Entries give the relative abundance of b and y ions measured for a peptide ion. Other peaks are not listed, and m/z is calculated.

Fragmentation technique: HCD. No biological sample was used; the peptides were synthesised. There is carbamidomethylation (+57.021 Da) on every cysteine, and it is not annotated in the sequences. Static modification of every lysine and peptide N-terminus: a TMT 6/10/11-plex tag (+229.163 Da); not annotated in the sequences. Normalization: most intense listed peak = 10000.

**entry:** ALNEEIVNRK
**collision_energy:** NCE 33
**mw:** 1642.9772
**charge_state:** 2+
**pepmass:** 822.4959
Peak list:
301.207=9600 b1
376.276=10000 y1
414.291=6401 b2
429.790=800 y5^2
494.311=1700 y6^2
528.334=3101 b3
532.377=1000 y2
615.854=900 y8^2
634.862=3101 b9^2
646.420=1700 y3
657.377=4199 b4
672.396=1700 y9^2
786.419=5400 b5
858.572=5200 y5
899.504=2600 b6
987.615=3899 y6
998.572=1801 b7
1112.615=1100 b8
1116.657=2000 y7
1230.700=5298 y8
1268.716=2700 b9
1343.784=3799 y9

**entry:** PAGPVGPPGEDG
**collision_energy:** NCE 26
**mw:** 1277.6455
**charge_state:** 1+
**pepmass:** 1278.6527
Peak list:
398.260=1200 b2
455.282=2100 b3
474.183=300 y5
552.334=400 b4
571.236=3000 y6
628.257=1200 y7
651.403=8999 b5
708.424=10000 b6
805.477=1300 b7
824.378=2600 y9
881.400=3201 y10
959.551=700 b9
1088.594=2400 b10
1203.621=7700 b11

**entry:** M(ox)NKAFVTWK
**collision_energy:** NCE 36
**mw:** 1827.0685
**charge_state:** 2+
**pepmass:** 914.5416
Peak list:
376.276=10000 y1
377.206=700 b1
533.810=400 b5^2
562.355=7002 y2
633.868=300 b7^2
663.403=7998 y3
669.421=1200 y7^2
726.442=3401 y8^2
762.471=3301 y4
848.506=1100 b3
909.540=4199 y5
919.544=800 b4
980.577=3401 y6
1066.612=1100 b5
1165.680=1000 b6
1266.728=700 b7
1337.835=700 y7
1451.877=1500 y8

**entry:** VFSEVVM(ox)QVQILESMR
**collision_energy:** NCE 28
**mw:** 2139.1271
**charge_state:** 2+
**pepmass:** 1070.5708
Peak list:
175.119=4500 y1
329.239=10000 b1
393.191=4299 y3
476.307=4800 b2
522.234=1500 y4
563.339=2700 b3
635.318=2700 y5
692.382=8701 b4
748.402=2400 y6
791.450=9399 b5
876.461=3401 y7
890.518=9302 b6
975.529=3201 y8
1103.588=3000 y9
1165.612=2500 b8
1250.623=3000 y10
1264.681=2700 b9
1349.692=3999 y11
1392.740=1500 b10
1448.760=1700 y12
1505.823=2300 b11
1577.803=900 y13
1618.908=1200 b12
1664.835=1300 y14
1747.950=4500 b13
1811.903=3101 y15

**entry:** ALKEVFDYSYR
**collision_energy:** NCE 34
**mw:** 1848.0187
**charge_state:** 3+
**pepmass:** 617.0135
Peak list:
175.119=1899 y1
301.207=600 b1
338.182=200 y2
386.278=400 b3^2
414.291=300 b2
425.214=200 y3
450.800=1600 b4^2
500.334=1300 b5^2
573.868=700 b6^2
588.278=5098 y4
631.381=10000 b7^2
703.305=200 y5
712.913=1100 b8^2
718.375=400 y9^2
756.429=1600 b9^2
774.917=500 y10^2
837.961=500 b10^2
850.373=500 y6
949.441=300 y7
1078.484=200 y8